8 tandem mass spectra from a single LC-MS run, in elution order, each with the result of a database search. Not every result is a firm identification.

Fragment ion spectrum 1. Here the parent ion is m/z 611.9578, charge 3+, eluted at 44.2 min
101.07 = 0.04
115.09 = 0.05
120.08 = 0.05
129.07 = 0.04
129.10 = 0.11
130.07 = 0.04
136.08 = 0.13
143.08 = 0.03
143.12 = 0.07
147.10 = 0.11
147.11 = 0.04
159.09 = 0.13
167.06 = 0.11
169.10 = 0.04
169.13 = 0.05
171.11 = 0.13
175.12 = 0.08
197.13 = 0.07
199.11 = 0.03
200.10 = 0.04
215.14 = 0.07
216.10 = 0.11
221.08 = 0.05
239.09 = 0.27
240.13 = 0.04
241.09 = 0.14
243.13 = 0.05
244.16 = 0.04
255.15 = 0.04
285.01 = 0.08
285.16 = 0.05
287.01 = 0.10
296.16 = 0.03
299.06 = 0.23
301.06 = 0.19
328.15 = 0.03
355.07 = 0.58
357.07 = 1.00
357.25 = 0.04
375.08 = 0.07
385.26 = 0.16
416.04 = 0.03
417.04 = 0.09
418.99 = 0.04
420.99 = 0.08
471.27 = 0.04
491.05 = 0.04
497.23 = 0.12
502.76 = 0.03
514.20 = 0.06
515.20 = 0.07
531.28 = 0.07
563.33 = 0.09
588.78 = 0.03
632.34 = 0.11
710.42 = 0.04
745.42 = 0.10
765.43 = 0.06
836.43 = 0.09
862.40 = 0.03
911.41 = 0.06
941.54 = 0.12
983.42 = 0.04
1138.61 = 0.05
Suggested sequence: TNWAANN(+0.98)GPAGTDYRPK
Est. probability: 0.65
Also possible: other - 0.35
Marked peaks:
101.07 = 0.04 = ?
115.09 = 0.05 = ?
120.08 = 0.05 = ?
129.07 = 0.04 = ?
129.10 = 0.11 = y1-H2O
130.07 = 0.04 = ?
136.08 = 0.13 = Imm-Y
143.08 = 0.03 = ?
143.12 = 0.07 = ?
147.10 = 0.11 = ?
147.11 = 0.04 = y1
159.09 = 0.13 = Imm-W
167.06 = 0.11 = ?
169.10 = 0.04 = ?
169.13 = 0.05 = ?
171.11 = 0.13 = ?
175.12 = 0.08 = ?
197.13 = 0.07 = ?
199.11 = 0.03 = ?
200.10 = 0.04 = ?
215.14 = 0.07 = ?
216.10 = 0.11 = b2
221.08 = 0.05 = ?
239.09 = 0.27 = ?
240.13 = 0.04 = ?
241.09 = 0.14 = ?
243.13 = 0.05 = ?
244.16 = 0.04 = y2
255.15 = 0.04 = ?
285.01 = 0.08 = ?
285.16 = 0.05 = ?
287.01 = 0.10 = ?
296.16 = 0.03 = ?
299.06 = 0.23 = ?
301.06 = 0.19 = ?
328.15 = 0.03 = ?
355.07 = 0.58 = ?
357.07 = 1.00 = ?
357.25 = 0.04 = ?
375.08 = 0.07 = ?
385.26 = 0.16 = ?
416.04 = 0.03 = ?
417.04 = 0.09 = ?
418.99 = 0.04 = ?
420.99 = 0.08 = ?
471.27 = 0.04 = ?
491.05 = 0.04 = ?
497.23 = 0.12 = ?
502.76 = 0.03 = y9 2+
514.20 = 0.06 = ?
515.20 = 0.07 = ?
531.28 = 0.07 = y10 2+
563.33 = 0.09 = y4
588.78 = 0.03 = y11 2+
632.34 = 0.11 = ?
710.42 = 0.04 = ?
745.42 = 0.10 = ?
765.43 = 0.06 = ?
836.43 = 0.09 = y7
862.40 = 0.03 = ?
911.41 = 0.06 = ?
941.54 = 0.12 = ?
983.42 = 0.04 = ?
1138.61 = 0.05 = ?

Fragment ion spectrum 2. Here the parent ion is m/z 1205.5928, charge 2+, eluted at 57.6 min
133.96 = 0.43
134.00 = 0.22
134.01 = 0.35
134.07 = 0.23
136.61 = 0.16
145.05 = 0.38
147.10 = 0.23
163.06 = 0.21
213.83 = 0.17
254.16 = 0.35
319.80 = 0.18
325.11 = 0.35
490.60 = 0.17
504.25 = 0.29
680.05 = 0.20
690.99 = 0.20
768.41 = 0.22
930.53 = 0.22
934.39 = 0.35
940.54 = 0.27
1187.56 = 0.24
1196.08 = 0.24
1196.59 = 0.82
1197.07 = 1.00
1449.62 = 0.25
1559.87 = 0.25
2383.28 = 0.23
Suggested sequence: RPSQEGLPGPEASQASLAESQGGR as its M+1 isotope
Est. probability: 0.60
Also possible: other - 0.40
Marked peaks:
133.96 = 0.43 = ?
134.00 = 0.22 = ?
134.01 = 0.35 = ?
134.07 = 0.23 = ?
136.61 = 0.16 = ?
145.05 = 0.38 = ?
147.10 = 0.23 = ?
163.06 = 0.21 = ?
213.83 = 0.17 = ?
254.16 = 0.35 = b2
319.80 = 0.18 = ?
325.11 = 0.35 = ?
490.60 = 0.17 = ?
504.25 = 0.29 = y5
680.05 = 0.20 = ?
690.99 = 0.20 = ?
768.41 = 0.22 = b7
930.53 = 0.22 = ?
934.39 = 0.35 = ?
940.54 = 0.27 = ?
1187.56 = 0.24 = ?
1196.08 = 0.24 = p-H2O 2+
1196.59 = 0.82 = p-NH3 2+
1197.07 = 1.00 = ?
1449.62 = 0.25 = ?
1559.87 = 0.25 = ?
2383.28 = 0.23 = ?

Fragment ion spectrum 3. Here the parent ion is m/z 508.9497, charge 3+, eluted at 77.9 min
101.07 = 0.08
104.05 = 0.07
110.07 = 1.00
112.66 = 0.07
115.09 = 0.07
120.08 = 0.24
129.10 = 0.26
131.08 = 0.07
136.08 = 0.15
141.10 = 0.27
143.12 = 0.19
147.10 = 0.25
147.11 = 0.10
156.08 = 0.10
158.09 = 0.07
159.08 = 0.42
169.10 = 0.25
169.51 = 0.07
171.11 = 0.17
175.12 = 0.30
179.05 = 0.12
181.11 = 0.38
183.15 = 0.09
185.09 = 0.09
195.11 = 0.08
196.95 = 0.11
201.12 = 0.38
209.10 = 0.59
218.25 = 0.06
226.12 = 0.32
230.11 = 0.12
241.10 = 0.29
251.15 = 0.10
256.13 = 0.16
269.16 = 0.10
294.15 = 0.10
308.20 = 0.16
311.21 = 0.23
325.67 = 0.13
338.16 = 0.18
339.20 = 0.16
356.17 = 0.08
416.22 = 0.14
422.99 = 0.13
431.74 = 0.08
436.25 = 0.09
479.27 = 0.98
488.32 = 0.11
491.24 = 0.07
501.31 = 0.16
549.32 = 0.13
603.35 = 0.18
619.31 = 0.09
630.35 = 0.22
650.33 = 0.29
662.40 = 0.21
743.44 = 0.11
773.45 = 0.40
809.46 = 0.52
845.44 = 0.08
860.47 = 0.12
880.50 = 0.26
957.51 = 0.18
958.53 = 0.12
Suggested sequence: TGAPAGLPPLPHSPGR
Est. probability: 0.85
Also possible: other - 0.15
Marked peaks:
101.07 = 0.08 = ?
104.05 = 0.07 = ?
110.07 = 1.00 = Imm-H
112.66 = 0.07 = ?
115.09 = 0.07 = ?
120.08 = 0.24 = ?
129.10 = 0.26 = ?
131.08 = 0.07 = a2
136.08 = 0.15 = ?
141.10 = 0.27 = ?
143.12 = 0.19 = ?
147.10 = 0.25 = ?
147.11 = 0.10 = ?
156.08 = 0.10 = ?
158.09 = 0.07 = y1-NH3
159.08 = 0.42 = b2
169.10 = 0.25 = ?
169.51 = 0.07 = ?
171.11 = 0.17 = ?
175.12 = 0.30 = y1
179.05 = 0.12 = ?
181.11 = 0.38 = ?
183.15 = 0.09 = ?
185.09 = 0.09 = ?
195.11 = 0.08 = ?
196.95 = 0.11 = ?
201.12 = 0.38 = ?
209.10 = 0.59 = ?
218.25 = 0.06 = ?
226.12 = 0.32 = internal-GAP
230.11 = 0.12 = b3
241.10 = 0.29 = ?
251.15 = 0.10 = ?
256.13 = 0.16 = ?
269.16 = 0.10 = ?
294.15 = 0.10 = ?
308.20 = 0.16 = internal-LPP
311.21 = 0.23 = ?
325.67 = 0.13 = y6 2+
338.16 = 0.18 = ?
339.20 = 0.16 = internal-PAGL
356.17 = 0.08 = ?
416.22 = 0.14 = y4
422.99 = 0.13 = ?
431.74 = 0.08 = ?
436.25 = 0.09 = internal-PAGLP
479.27 = 0.98 = y9 2+
488.32 = 0.11 = ?
491.24 = 0.07 = ?
501.31 = 0.16 = ?
549.32 = 0.13 = ?
603.35 = 0.18 = ?
619.31 = 0.09 = ?
630.35 = 0.22 = ?
650.33 = 0.29 = y6
662.40 = 0.21 = ?
743.44 = 0.11 = ?
773.45 = 0.40 = ?
809.46 = 0.52 = ?
845.44 = 0.08 = ?
860.47 = 0.12 = y8
880.50 = 0.26 = ?
957.51 = 0.18 = y9
958.53 = 0.12 = ?

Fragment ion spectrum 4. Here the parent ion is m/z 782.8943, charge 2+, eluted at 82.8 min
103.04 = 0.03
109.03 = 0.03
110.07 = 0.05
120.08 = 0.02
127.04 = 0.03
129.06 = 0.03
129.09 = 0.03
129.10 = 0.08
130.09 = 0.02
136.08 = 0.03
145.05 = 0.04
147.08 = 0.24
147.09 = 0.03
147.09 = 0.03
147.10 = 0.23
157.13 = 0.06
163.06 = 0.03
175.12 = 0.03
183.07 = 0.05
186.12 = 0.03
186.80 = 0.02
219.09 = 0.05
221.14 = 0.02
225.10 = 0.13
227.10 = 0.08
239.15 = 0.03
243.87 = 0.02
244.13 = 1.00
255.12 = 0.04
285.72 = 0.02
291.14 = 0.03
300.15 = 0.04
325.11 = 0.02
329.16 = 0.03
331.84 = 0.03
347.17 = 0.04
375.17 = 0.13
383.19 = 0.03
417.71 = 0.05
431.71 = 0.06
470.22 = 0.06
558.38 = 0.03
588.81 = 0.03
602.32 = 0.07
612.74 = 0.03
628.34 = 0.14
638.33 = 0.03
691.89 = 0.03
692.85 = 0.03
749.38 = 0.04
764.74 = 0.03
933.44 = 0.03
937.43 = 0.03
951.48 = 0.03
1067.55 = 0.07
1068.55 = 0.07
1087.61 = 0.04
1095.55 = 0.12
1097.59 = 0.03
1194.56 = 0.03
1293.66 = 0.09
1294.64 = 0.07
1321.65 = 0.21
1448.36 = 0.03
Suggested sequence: LADATRPPSWPEPQ
Est. probability: 0.60
Also possible: other - 0.40
Marked peaks:
103.04 = 0.03 = ?
109.03 = 0.03 = ?
110.07 = 0.05 = ?
120.08 = 0.02 = ?
127.04 = 0.03 = ?
129.06 = 0.03 = ?
129.09 = 0.03 = ?
129.10 = 0.08 = ?
130.09 = 0.02 = ?
136.08 = 0.03 = ?
145.05 = 0.04 = ?
147.08 = 0.24 = y1
147.09 = 0.03 = ?
147.09 = 0.03 = ?
147.10 = 0.23 = ?
157.13 = 0.06 = a2
163.06 = 0.03 = ?
175.12 = 0.03 = ?
183.07 = 0.05 = ?
186.12 = 0.03 = ?
186.80 = 0.02 = ?
219.09 = 0.05 = ?
221.14 = 0.02 = ?
225.10 = 0.13 = ?
227.10 = 0.08 = y2-NH3
239.15 = 0.03 = ?
243.87 = 0.02 = ?
244.13 = 1.00 = y2
255.12 = 0.04 = ?
285.72 = 0.02 = ?
291.14 = 0.03 = ?
300.15 = 0.04 = b3
325.11 = 0.02 = ?
329.16 = 0.03 = ?
331.84 = 0.03 = ?
347.17 = 0.04 = ?
375.17 = 0.13 = ?
383.19 = 0.03 = ?
417.71 = 0.05 = ?
431.71 = 0.06 = ?
470.22 = 0.06 = y4
558.38 = 0.03 = ?
588.81 = 0.03 = ?
602.32 = 0.07 = ?
612.74 = 0.03 = ?
628.34 = 0.14 = b6
638.33 = 0.03 = ?
691.89 = 0.03 = ?
692.85 = 0.03 = ?
749.38 = 0.04 = ?
764.74 = 0.03 = ?
933.44 = 0.03 = ?
937.43 = 0.03 = y8
951.48 = 0.03 = ?
1067.55 = 0.07 = ?
1068.55 = 0.07 = ?
1087.61 = 0.04 = ?
1095.55 = 0.12 = b10
1097.59 = 0.03 = ?
1194.56 = 0.03 = ?
1293.66 = 0.09 = a12
1294.64 = 0.07 = ?
1321.65 = 0.21 = b12
1448.36 = 0.03 = ?

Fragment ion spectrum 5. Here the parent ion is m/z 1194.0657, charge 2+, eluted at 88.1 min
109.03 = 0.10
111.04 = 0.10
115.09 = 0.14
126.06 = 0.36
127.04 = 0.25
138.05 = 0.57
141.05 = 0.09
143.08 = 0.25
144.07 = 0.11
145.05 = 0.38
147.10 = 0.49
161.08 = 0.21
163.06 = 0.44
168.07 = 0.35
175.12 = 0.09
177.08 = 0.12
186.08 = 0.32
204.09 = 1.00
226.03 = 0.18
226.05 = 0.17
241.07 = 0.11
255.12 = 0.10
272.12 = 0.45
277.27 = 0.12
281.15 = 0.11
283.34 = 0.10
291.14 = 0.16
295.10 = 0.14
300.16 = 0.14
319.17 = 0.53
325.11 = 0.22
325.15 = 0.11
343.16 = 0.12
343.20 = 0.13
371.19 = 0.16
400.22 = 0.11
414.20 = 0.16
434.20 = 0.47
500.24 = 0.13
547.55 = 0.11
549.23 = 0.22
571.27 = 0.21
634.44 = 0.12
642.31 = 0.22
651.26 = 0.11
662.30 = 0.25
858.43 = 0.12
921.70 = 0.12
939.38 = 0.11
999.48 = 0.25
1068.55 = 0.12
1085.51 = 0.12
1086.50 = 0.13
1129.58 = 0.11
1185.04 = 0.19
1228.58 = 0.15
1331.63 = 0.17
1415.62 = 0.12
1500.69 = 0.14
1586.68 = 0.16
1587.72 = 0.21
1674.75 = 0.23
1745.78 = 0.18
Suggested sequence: AAEVEAAASSGN(+0.98)TEVTHVLDDGSR
Est. probability: 0.90
Marked peaks:
109.03 = 0.10 = ?
111.04 = 0.10 = ?
115.09 = 0.14 = a2
126.06 = 0.36 = ?
127.04 = 0.25 = ?
138.05 = 0.57 = ?
141.05 = 0.09 = ?
143.08 = 0.25 = b2
144.07 = 0.11 = ?
145.05 = 0.38 = ?
147.10 = 0.49 = ?
161.08 = 0.21 = ?
163.06 = 0.44 = ?
168.07 = 0.35 = ?
175.12 = 0.09 = y1
177.08 = 0.12 = ?
186.08 = 0.32 = ?
204.09 = 1.00 = ?
226.03 = 0.18 = ?
226.05 = 0.17 = ?
241.07 = 0.11 = ?
255.12 = 0.10 = ?
272.12 = 0.45 = b3
277.27 = 0.12 = ?
281.15 = 0.11 = ?
283.34 = 0.10 = ?
291.14 = 0.16 = ?
295.10 = 0.14 = ?
300.16 = 0.14 = internal-AEV
319.17 = 0.53 = y3
325.11 = 0.22 = ?
325.15 = 0.11 = ?
343.16 = 0.12 = internal-EAAA
343.20 = 0.13 = a4
371.19 = 0.16 = b4
400.22 = 0.11 = ?
414.20 = 0.16 = ?
434.20 = 0.47 = y4
500.24 = 0.13 = ?
547.55 = 0.11 = ?
549.23 = 0.22 = y5
571.27 = 0.21 = b6
634.44 = 0.12 = ?
642.31 = 0.22 = b7
651.26 = 0.11 = ?
662.30 = 0.25 = y6
858.43 = 0.12 = ?
921.70 = 0.12 = ?
939.38 = 0.11 = ?
999.48 = 0.25 = y9
1068.55 = 0.12 = ?
1085.51 = 0.12 = ?
1086.50 = 0.13 = ?
1129.58 = 0.11 = ?
1185.04 = 0.19 = p-H2O 2+
1228.58 = 0.15 = ?
1331.63 = 0.17 = ?
1415.62 = 0.12 = ?
1500.69 = 0.14 = y14
1586.68 = 0.16 = ?
1587.72 = 0.21 = y15
1674.75 = 0.23 = y16
1745.78 = 0.18 = y17

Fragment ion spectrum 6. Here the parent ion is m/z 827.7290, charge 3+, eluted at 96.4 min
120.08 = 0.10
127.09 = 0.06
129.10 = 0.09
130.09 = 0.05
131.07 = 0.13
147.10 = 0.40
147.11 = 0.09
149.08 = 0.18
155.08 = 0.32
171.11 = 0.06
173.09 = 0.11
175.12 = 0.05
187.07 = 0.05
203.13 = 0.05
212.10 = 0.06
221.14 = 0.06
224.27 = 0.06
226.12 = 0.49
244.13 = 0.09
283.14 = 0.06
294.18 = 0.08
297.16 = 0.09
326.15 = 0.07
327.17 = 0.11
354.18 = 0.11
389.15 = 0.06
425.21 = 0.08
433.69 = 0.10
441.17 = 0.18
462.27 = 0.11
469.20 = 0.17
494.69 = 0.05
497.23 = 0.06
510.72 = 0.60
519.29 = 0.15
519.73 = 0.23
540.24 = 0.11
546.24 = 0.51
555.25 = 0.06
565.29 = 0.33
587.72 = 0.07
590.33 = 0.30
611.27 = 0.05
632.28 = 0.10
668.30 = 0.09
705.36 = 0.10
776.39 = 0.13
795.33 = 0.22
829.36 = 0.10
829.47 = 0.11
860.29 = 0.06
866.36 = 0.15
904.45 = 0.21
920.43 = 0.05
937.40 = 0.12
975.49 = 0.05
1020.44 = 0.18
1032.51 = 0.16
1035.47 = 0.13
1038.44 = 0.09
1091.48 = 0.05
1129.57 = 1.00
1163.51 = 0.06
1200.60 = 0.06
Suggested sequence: DPNNPDAAAATAATAPGAGAADAGPAFK
Est. probability: 0.99
Marked peaks:
120.08 = 0.10 = Imm-F
127.09 = 0.06 = internal-PG-CO
129.10 = 0.09 = y1-H2O
130.09 = 0.05 = y1-NH3
131.07 = 0.13 = ?
147.10 = 0.40 = ?
147.11 = 0.09 = y1
149.08 = 0.18 = ?
155.08 = 0.32 = internal-PG
171.11 = 0.06 = ?
173.09 = 0.11 = internal-AT
175.12 = 0.05 = ?
187.07 = 0.05 = internal-DA
203.13 = 0.05 = ?
212.10 = 0.06 = internal-PN
221.14 = 0.06 = ?
224.27 = 0.06 = ?
226.12 = 0.49 = internal-APG
244.13 = 0.09 = internal-AAT
283.14 = 0.06 = internal-PGAG
294.18 = 0.08 = y2
297.16 = 0.09 = internal-APGA
326.15 = 0.07 = internal-PNN
327.17 = 0.11 = internal-TAPG
354.18 = 0.11 = internal-PGAGA
389.15 = 0.06 = ?
425.21 = 0.08 = internal-PGAGAA
433.69 = 0.10 = ?
441.17 = 0.18 = b4
462.27 = 0.11 = y4
469.20 = 0.17 = ?
494.69 = 0.05 = ?
497.23 = 0.06 = internal-PDAAAA
510.72 = 0.60 = ?
519.29 = 0.15 = y5
519.73 = 0.23 = ?
540.24 = 0.11 = ?
546.24 = 0.51 = ?
555.25 = 0.06 = ?
565.29 = 0.33 = y13 2+
587.72 = 0.07 = ?
590.33 = 0.30 = y6
611.27 = 0.05 = ?
632.28 = 0.10 = ?
668.30 = 0.09 = ?
705.36 = 0.10 = y7
776.39 = 0.13 = y8
795.33 = 0.22 = b8
829.36 = 0.10 = ?
829.47 = 0.11 = ?
860.29 = 0.06 = ?
866.36 = 0.15 = b9
904.45 = 0.21 = y10
920.43 = 0.05 = ?
937.40 = 0.12 = b10
975.49 = 0.05 = y11
1020.44 = 0.18 = b11-H2O
1032.51 = 0.16 = y12
1035.47 = 0.13 = ?
1038.44 = 0.09 = b11
1091.48 = 0.05 = b12-H2O
1129.57 = 1.00 = y13
1163.51 = 0.06 = b13-NH3
1200.60 = 0.06 = y14

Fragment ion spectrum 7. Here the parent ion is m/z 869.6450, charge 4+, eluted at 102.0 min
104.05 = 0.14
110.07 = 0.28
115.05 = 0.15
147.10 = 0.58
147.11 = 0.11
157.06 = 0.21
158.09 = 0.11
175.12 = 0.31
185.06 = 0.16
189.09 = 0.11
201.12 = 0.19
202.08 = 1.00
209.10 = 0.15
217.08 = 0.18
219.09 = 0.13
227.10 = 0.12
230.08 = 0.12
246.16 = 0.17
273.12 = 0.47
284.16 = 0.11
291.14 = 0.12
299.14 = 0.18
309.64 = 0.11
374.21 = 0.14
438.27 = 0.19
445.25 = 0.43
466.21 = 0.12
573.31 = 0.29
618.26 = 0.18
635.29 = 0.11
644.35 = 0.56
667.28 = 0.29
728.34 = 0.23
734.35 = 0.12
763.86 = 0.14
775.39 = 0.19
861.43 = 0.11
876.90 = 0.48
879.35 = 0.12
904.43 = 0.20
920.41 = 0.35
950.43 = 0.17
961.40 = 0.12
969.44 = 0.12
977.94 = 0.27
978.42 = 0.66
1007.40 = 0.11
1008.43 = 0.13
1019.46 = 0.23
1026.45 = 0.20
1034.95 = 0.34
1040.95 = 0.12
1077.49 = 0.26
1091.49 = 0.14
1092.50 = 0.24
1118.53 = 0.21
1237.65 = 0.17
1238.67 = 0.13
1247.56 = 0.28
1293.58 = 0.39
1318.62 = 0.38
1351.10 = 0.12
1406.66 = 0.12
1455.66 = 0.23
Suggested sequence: SNAAGEHPDVVTDINDSPEAHAEVDEMAQAQAR as its M+1 isotope
Est. probability: 0.99
Marked peaks:
104.05 = 0.14 = Imm-M
110.07 = 0.28 = Imm-H
115.05 = 0.15 = ?
147.10 = 0.58 = ?
147.11 = 0.11 = ?
157.06 = 0.21 = ?
158.09 = 0.11 = y1-NH3
175.12 = 0.31 = y1
185.06 = 0.16 = b2-NH3
189.09 = 0.11 = internal-TD-CO
201.12 = 0.19 = internal-VT
202.08 = 1.00 = b2
209.10 = 0.15 = internal-AH
217.08 = 0.18 = internal-TD
219.09 = 0.13 = ?
227.10 = 0.12 = internal-PE
230.08 = 0.12 = internal-ND
246.16 = 0.17 = y2
273.12 = 0.47 = b3
284.16 = 0.11 = ?
291.14 = 0.12 = ?
299.14 = 0.18 = ?
309.64 = 0.11 = ?
374.21 = 0.14 = y3
438.27 = 0.19 = ?
445.25 = 0.43 = y4
466.21 = 0.12 = ?
573.31 = 0.29 = y5
618.26 = 0.18 = ?
635.29 = 0.11 = ?
644.35 = 0.56 = y6
667.28 = 0.29 = b7
728.34 = 0.23 = y13 2+
734.35 = 0.12 = ?
763.86 = 0.14 = y14 2+
775.39 = 0.19 = y7
861.43 = 0.11 = ?
876.90 = 0.48 = y16 2+
879.35 = 0.12 = b9
904.43 = 0.20 = y8
920.41 = 0.35 = y17 2+
950.43 = 0.17 = a10
961.40 = 0.12 = b10-NH3
969.44 = 0.12 = y18-NH3 2+
977.94 = 0.27 = y18 2+
978.42 = 0.66 = b10
1007.40 = 0.11 = ?
1008.43 = 0.13 = ?
1019.46 = 0.23 = y9
1026.45 = 0.20 = y19-NH3 2+
1034.95 = 0.34 = y19 2+
1040.95 = 0.12 = ?
1077.49 = 0.26 = b11
1091.49 = 0.14 = y20 2+
1092.50 = 0.24 = ?
1118.53 = 0.21 = y10
1237.65 = 0.17 = ?
1238.67 = 0.13 = ?
1247.56 = 0.28 = y11
1293.58 = 0.39 = b13
1318.62 = 0.38 = y12
1351.10 = 0.12 = ?
1406.66 = 0.12 = b14
1455.66 = 0.23 = y13

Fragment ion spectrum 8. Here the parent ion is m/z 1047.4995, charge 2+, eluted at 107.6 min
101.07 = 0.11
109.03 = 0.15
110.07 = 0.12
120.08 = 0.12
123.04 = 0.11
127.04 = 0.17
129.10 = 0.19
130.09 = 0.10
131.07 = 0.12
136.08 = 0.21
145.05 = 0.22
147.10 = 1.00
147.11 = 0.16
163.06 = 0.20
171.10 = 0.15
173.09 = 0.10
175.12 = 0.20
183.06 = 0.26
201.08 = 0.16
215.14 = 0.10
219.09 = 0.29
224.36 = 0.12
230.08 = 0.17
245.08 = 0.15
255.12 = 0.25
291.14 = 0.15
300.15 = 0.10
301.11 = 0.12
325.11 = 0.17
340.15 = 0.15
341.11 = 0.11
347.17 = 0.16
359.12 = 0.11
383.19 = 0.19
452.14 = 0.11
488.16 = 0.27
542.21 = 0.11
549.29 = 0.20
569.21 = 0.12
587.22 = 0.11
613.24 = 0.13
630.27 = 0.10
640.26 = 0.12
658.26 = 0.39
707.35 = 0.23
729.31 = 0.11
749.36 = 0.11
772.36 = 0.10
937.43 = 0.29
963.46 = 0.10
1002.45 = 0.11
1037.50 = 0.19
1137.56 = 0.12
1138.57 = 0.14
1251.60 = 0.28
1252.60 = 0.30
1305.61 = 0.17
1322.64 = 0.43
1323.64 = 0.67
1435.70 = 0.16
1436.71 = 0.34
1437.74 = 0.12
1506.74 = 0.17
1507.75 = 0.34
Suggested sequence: GGDEEVAIANTVTESASDTVK as its M+1 isotope
Est. probability: 0.90
Also possible: GGDEEVAIAN(+0.98)TVTESASDTVK - 0.05
Marked peaks for the leading candidate:
101.07 = 0.11 = ?
109.03 = 0.15 = ?
110.07 = 0.12 = ?
120.08 = 0.12 = ?
123.04 = 0.11 = ?
127.04 = 0.17 = ?
129.10 = 0.19 = y1-H2O
130.09 = 0.10 = y1-NH3
131.07 = 0.12 = ?
136.08 = 0.21 = ?
145.05 = 0.22 = ?
147.10 = 1.00 = ?
147.11 = 0.16 = y1
163.06 = 0.20 = ?
171.10 = 0.15 = ?
173.09 = 0.10 = ?
175.12 = 0.20 = ?
183.06 = 0.26 = ?
201.08 = 0.16 = ?
215.14 = 0.10 = ?
219.09 = 0.29 = ?
224.36 = 0.12 = ?
230.08 = 0.17 = b3
245.08 = 0.15 = ?
255.12 = 0.25 = ?
291.14 = 0.15 = ?
300.15 = 0.10 = internal-EVA
301.11 = 0.12 = ?
325.11 = 0.17 = ?
340.15 = 0.15 = ?
341.11 = 0.11 = b4-H2O
347.17 = 0.16 = ?
359.12 = 0.11 = b4
383.19 = 0.19 = ?
452.14 = 0.11 = ?
488.16 = 0.27 = b5
542.21 = 0.11 = ?
549.29 = 0.20 = y5
569.21 = 0.12 = b6-H2O
587.22 = 0.11 = b6
613.24 = 0.13 = ?
630.27 = 0.10 = a7
640.26 = 0.12 = b7-H2O
658.26 = 0.39 = b7
707.35 = 0.23 = y7
729.31 = 0.11 = ?
749.36 = 0.11 = ?
772.36 = 0.10 = ?
937.43 = 0.29 = y9
963.46 = 0.10 = ?
1002.45 = 0.11 = ?
1037.50 = 0.19 = ?
1137.56 = 0.12 = y11
1138.57 = 0.14 = y11 isotope
1251.60 = 0.28 = y12
1252.60 = 0.30 = y12 isotope
1305.61 = 0.17 = y13-NH3
1322.64 = 0.43 = y13
1323.64 = 0.67 = y13 isotope
1435.70 = 0.16 = ?
1436.71 = 0.34 = ?
1437.74 = 0.12 = ?
1506.74 = 0.17 = y15
1507.75 = 0.34 = y15 isotope

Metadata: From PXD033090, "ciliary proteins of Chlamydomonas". The sample was prepared from Chlamydomonas reinhardtii. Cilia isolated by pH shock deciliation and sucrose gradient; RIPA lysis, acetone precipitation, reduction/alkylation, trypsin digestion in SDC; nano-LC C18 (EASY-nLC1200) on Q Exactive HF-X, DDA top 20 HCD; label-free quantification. Conditions of this sample: strain: 21gr (CC-1690, mt+); genotype: wild type; material: cilia. Protein cleavage by trypsin. The technique used to fragment the peptides was HCD.